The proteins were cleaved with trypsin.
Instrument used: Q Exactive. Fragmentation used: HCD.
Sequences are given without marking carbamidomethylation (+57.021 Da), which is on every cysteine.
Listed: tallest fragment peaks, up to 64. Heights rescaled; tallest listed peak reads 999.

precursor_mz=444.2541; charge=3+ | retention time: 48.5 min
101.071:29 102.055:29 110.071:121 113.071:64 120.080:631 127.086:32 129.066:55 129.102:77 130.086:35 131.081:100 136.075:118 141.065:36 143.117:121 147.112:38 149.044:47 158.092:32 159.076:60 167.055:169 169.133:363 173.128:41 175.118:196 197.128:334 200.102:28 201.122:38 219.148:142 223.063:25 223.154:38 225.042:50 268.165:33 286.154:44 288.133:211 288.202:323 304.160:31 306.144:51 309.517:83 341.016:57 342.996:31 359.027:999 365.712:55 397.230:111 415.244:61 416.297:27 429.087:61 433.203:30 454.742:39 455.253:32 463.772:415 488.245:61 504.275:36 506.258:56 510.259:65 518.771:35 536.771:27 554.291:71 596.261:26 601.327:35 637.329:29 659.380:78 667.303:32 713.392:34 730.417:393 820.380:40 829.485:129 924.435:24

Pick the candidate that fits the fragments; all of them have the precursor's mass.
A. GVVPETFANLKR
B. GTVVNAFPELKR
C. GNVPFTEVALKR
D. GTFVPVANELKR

It's D: GTFVPVANELKR. Matched ions (b and y): 2 for A, 3 for B, 2 for C and 11 for D.

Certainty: almost certain, 98%
Fragment matches:
mz,ion
102.055,imm E
120.080,imm F
131.081,a2
141.065,b2-H2O
158.092,y1-NH3
159.076,b2
175.118,y1
268.165,int. PVA
288.133,b3-H2O
306.144,b3
365.712,y6^2+
415.244,y7^2+
416.297,y3
463.772,y8^2+
601.327,b6
659.380,y5
713.392,y6-NH3
730.417,y6
829.485,y7